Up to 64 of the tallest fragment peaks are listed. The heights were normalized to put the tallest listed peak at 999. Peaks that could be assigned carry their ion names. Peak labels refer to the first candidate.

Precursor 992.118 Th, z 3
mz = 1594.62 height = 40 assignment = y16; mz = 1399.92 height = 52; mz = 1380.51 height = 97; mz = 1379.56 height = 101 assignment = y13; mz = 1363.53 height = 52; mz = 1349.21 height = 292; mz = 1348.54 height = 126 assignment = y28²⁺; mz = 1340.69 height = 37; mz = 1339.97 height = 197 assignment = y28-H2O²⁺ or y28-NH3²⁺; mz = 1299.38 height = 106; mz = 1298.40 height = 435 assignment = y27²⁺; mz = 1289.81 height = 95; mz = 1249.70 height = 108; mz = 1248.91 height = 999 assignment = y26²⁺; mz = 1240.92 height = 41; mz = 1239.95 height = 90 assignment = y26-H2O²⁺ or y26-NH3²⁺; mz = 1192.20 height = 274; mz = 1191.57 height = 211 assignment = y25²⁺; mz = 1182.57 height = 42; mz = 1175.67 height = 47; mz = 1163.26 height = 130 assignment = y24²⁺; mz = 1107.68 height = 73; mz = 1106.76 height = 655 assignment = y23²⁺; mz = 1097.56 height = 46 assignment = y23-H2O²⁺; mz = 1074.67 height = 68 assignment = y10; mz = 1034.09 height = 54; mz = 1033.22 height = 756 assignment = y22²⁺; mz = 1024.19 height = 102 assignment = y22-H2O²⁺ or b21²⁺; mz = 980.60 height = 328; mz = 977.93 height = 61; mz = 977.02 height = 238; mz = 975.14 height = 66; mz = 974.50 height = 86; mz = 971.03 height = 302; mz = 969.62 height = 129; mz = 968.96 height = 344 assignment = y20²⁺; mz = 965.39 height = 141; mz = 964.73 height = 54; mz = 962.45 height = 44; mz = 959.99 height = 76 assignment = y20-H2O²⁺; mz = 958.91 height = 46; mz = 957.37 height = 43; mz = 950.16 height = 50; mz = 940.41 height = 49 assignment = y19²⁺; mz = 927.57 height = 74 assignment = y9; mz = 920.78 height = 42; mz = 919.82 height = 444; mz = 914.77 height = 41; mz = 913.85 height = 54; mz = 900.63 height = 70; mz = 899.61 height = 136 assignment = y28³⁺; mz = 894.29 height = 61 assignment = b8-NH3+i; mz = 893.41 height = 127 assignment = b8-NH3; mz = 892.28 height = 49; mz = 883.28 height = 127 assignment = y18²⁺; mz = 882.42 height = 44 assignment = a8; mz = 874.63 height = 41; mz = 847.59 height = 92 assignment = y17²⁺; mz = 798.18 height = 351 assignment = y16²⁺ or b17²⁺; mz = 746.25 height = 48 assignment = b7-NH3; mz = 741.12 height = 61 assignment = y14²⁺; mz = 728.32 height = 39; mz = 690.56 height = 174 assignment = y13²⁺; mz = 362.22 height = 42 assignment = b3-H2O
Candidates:
#1 MM[Oxidation]TVNGLFGAGDAVGGTPHAFSSGSFTEGR (confidence 0.80)
#2 M[Oxidation]MTVNGLFGAGDAVGGTPHAFSSGSFTEGR (confidence 0.20)
Positional isomers that this scan does not fully resolve.

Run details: The study's record names Bathymodiolus thermophilus and Bathymodiolus azoricus. Sample conditions: material: gill tissue. Protease for the digest: trypsin. Fragments were measured at unit resolution, so match them within 0.5 m/z.